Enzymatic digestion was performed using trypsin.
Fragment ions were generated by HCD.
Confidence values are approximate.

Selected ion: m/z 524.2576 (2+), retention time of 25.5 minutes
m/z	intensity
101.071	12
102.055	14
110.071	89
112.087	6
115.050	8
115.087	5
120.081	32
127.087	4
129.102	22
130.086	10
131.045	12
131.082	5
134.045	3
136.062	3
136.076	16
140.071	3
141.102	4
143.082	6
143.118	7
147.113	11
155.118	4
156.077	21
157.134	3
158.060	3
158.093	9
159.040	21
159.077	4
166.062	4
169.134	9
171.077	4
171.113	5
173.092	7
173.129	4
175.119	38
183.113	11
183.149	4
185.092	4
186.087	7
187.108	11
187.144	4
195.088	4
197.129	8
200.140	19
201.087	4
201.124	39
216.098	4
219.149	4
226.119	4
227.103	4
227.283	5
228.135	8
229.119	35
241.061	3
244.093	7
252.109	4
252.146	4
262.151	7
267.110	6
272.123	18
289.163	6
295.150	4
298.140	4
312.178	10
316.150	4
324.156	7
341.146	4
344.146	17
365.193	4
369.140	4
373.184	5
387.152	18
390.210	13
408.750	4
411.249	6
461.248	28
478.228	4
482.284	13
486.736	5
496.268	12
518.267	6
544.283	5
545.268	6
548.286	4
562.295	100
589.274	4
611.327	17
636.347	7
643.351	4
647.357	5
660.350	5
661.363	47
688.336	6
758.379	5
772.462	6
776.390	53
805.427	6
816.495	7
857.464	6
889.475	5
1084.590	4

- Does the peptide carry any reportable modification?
  Yes, record carbamylation on the N-terminus.

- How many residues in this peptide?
  9 residues in total.

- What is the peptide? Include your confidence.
    [+43.0058]-DLDVTATNR 85%

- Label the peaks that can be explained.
  562.295 y5
776.390 y7
661.363 y6
175.119 y1
461.248 y4
159.040 b1
387.152 b3
272.123 b2
390.210 y3
131.045 a1
158.093 y1-NH3
545.268 y5-NH3
289.163 y2
112.087 imm(R-NH3)
889.475 y8
373.184 y3-NH3
758.379 y7-H2O
544.283 y5-H2O
298.140 DVT-H2O internal
369.140 b3-H2O
643.351 y6-H2O
316.150 DVT internal

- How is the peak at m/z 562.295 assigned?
  m/z: 562.295 | Ion: y5 | Description: the last 5 residues (TATNR), charge 1+

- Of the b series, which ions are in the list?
  b1, b2 and b3.

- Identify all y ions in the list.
  y1, y2, y3, y4, y5, y6, y7 and y8.